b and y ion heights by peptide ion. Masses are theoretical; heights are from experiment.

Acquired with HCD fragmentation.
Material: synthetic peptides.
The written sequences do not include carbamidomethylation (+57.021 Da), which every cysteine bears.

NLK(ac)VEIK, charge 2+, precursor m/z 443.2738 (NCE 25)
658.413(999) (y5)
488.308(370) (y4)
386.252(230) (y6++)
228.134(220) (b2)
398.240(210) (b3)
260.197(180) (y2)
147.113(140) (y1)
389.239(120) (y3)
771.497(70) (y6)
626.351(50) (b5)
329.710(40) (y5++)
497.308(40) (b4)
739.435(20) (b6)

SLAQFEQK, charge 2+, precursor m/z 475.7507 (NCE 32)
750.378(999) (y6)
201.123(539) (b2)
551.282(300) (y4)
679.341(200) (y5)
275.171(190) (y2)
404.214(80) (y3)
147.113(50) (y1)
272.160(40) (b3)

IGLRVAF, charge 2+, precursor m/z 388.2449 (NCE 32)
662.398(999) (y6)
605.377(120) (y5)
166.086(110) (y1)
440.298(70) (b4)
171.113(60) (b2)
492.293(40) (y4)
610.404(40) (b6)
539.366(30) (b5)
237.123(20) (y2)

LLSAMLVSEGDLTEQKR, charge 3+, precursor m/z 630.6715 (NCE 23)
832.420(999) (y15++)
631.323(559) (y11++)
227.175(200) (b2)
687.865(120) (y12++)
753.385(120) (y13++)
788.904(90) (y14++)
888.962(90) (y16++)
889.474(70) (y7)
581.789(60) (y10++)
314.207(30) (b3)
1162.570(30) (y10)
516.285(20) (b5)
946.495(20) (y8)
538.273(10) (y9++)
661.363(10) (y5)
774.447(10) (y6)

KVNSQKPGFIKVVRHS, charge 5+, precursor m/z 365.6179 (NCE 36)
597.347(999) (y5)
498.278(833) (y4)
570.338(595) (y10++)
363.224(476) (y6++)
725.442(405) (y6)
380.561(333) (y10+++)
521.811(285) (y9++)
399.210(214) (y3)
106.050(190) (y1)
299.177(190) (y5++)
243.109(167) (y2)
429.246(167) (b4)
419.767(143) (y7++)
634.385(119) (y11++)
493.301(95) (y8++)
557.304(95) (b5)
228.171(71) (b2)
494.956(71) (y13+++)
838.526(71) (y7)
348.210(48) (y9+++)
423.259(48) (y11+++)
1139.668(48) (y10)
342.214(24) (b3)
532.970(24) (y14+++)

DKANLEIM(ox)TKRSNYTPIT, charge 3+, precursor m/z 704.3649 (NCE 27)
891.446(999) (b15++)
330.202(792) (y3)
934.483(413) (y16++)
120.066(310) (y1)
244.129(241) (b2)
671.336(207) (b6)
315.166(172) (b3)
996.515(172) (b17++)
840.922(138) (b14++)
898.964(138) (y15++)
233.150(103) (y2)
431.250(103) (y4)
784.420(103) (b7)
841.943(103) (y14++)
429.209(69) (b4)
466.231(69) (b8++)
542.293(69) (b5)
720.879(69) (y12++)
759.391(34) (b13++)